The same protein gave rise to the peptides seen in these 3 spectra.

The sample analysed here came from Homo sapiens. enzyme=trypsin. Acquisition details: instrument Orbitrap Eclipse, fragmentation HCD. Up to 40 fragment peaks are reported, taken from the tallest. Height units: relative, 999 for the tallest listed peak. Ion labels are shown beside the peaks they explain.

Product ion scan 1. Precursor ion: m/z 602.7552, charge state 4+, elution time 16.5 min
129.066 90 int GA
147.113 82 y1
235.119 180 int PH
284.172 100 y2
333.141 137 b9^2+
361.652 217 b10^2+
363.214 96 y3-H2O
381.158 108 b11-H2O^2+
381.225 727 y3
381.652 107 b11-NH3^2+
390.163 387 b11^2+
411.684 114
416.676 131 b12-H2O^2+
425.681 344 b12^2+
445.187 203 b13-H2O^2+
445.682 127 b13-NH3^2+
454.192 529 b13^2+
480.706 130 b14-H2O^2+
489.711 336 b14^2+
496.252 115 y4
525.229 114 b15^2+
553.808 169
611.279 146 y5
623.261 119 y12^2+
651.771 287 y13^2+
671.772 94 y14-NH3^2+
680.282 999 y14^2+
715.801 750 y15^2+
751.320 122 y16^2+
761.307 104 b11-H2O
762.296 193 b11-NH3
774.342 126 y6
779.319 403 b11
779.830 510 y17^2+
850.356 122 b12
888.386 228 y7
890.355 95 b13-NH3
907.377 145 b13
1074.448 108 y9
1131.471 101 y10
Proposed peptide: QHGGGGGGGGGAGAAGGGGGGENYDDPHK
ID confidence: 98%

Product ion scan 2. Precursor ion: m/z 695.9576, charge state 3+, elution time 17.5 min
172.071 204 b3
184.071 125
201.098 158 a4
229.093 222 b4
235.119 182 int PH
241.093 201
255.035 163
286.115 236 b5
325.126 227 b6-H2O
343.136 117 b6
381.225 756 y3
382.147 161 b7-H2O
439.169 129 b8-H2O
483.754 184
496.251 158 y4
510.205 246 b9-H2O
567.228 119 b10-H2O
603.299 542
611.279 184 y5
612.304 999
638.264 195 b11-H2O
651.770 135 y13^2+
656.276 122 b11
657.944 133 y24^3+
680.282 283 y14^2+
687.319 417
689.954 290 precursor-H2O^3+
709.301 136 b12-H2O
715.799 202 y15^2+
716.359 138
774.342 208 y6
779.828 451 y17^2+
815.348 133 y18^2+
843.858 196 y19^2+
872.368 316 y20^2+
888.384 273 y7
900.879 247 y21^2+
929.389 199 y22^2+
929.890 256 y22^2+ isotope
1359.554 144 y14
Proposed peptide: GGGGGGGGAGAAGGGGGGENYDDPHK
ID confidence: 99%

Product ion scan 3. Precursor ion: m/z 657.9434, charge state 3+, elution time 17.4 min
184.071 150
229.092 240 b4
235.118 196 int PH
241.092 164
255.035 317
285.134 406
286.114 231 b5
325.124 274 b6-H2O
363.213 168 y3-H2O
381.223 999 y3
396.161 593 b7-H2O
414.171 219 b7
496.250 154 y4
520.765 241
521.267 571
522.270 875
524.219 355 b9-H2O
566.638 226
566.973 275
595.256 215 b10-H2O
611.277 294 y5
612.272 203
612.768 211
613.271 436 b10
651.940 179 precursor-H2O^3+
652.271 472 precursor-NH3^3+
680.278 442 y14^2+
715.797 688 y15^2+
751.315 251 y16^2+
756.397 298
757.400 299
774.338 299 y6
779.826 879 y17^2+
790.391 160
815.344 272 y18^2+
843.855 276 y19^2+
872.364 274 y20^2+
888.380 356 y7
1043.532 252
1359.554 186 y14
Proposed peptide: GGGGGGAGAAGGGGGGENYDDPHK
ID confidence: 99%

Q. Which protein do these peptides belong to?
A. Heterogeneous nuclear ribonucleoprotein L (HNRNPL, P14866).

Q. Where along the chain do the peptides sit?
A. QHGGGGGGGGGAGAAGGGGGGENYDDPHK (69-97), GGGGGGGGAGAAGGGGGGENYDDPHK (72-97), GGGGGGAGAAGGGGGGENYDDPHK (74-97).

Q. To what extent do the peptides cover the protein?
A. That is 29 of 589 residues, so 5%.